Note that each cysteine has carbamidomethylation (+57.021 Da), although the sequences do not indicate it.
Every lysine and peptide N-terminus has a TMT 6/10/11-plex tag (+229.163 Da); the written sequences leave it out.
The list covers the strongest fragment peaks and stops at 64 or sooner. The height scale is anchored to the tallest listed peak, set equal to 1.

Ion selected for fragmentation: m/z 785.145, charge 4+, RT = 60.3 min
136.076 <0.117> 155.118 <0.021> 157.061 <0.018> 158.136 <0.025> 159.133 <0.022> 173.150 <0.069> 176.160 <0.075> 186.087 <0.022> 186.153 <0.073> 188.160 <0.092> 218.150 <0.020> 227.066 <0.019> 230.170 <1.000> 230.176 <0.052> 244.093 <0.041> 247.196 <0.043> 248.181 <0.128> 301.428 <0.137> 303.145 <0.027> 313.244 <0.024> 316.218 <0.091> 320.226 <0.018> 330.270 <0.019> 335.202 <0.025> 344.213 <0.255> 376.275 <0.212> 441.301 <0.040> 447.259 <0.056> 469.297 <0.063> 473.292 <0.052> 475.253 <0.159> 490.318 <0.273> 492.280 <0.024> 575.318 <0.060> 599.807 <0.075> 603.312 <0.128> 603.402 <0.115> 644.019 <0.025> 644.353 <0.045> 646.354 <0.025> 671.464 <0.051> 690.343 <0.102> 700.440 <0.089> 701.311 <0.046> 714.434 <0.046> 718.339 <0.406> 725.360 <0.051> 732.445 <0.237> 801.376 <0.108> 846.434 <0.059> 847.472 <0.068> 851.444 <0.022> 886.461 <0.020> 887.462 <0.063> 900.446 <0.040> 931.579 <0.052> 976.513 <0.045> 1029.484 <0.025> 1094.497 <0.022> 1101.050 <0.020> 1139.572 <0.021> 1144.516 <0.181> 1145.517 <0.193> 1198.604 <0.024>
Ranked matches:
- NMQDM(ox)VEDYRNKYEDEINK - 99%
Mods: oxidation on M5; Source protein: Keratin, type II cytoskeletal 1 (KRT1, P04264); Protein positions: 258-276; Taxon: Homo sapiens; Residues the ladder does not order: M5-D8, Y9-K12
Interpreted peaks: immonium Y at 136.076; intact tag at 230.170; int. QD at 244.093; a1 at 316.218; b1 at 344.213; y1 at 376.275; a2 at 447.259; y2-NH3 at 473.292; b2 at 475.253; y2 at 490.318; a3 at 575.318; b3 at 603.312; y3 at 603.402; y11+++ at 644.019; y11+++ isotope at 644.353; a4 at 690.343; b4-NH3 at 701.311; y4-H2O at 714.434; b4 at 718.339; y4 at 732.445; b5-CH4SO at 801.376; y5 at 847.472; b6-CH4SO at 900.446; y6 at 976.513; b7-CH4SO at 1029.484; y7 at 1139.572; b8-CH4SO at 1144.516; b8-CH4SO isotope at 1145.517

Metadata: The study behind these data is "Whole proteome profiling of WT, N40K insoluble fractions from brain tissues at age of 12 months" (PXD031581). Sample from Mus musculus. Insoluble proteome of hippocampus from 12-month-old wild-type and N40K transgenic mice (splicing-related Alzheimer's disease model) was profiled to find protein changes in insoluble fractions. Samples were TMT-multiplexed and fractionated by basic pH reverse-phase chromatography before LC-MS/MS. Recorded for this sample: run type: fraction series; material: hippocampus; time: 12 months of age; extract: RIPA-insoluble fraction (8 M urea, 2% SDS); tmt mix: wild type and N40K transgenic; fraction: 33. The proteins underwent trypsin digestion. MS/MS on Q Exactive HF, fragmentation by HCD.